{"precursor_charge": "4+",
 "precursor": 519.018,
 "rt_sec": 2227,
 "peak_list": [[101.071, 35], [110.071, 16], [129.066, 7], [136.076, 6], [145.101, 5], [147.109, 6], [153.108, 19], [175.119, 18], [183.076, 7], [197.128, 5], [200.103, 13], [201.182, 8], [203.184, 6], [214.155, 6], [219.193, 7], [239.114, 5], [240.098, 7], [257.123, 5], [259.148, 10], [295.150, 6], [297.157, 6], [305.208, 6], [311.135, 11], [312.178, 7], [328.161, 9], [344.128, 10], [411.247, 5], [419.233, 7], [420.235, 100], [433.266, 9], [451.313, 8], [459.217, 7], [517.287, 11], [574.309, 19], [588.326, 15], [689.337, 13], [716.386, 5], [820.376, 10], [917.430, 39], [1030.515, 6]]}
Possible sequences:
* (+304.21)-DPAQAQQLPMDYVHR (0.99)
Formula: C83[13C]7H141N26[15N]O27S
Calculated monoisotopic mass: 2072.0416 Da
Explained intensity: 72%
Bonds covered: 12 of 14
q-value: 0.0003
Annotation: [(101.071, "imm Q"), (110.071, "imm H"), (136.076, "imm Y"), (175.119, "y1"), (200.103, "internal-AQ"), (257.123, "internal-QQ"), (295.150, "y2-NH3"), (297.157, "internal-PAQ"), (312.178, "y2"), (328.161, "internal-QAQ"), (344.128, "internal-PMD"), (411.247, "y3"), (420.235, "b1"), (459.217, "y7²⁺"), (517.287, "b2"), (574.309, "y4"), (588.326, "b3"), (689.337, "y5"), (716.386, "b4"), (820.376, "y6"), (917.430, "y7"), (1030.515, "y8")]

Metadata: The sample analysed here came from Capra hircus. Sample conditions: strain: Anhui white goat; material: ovary; itraq mix: prepubertal and pubertal ovaries. Digestion protease: trypsin. Analysis was carried out on Q Exactive HF.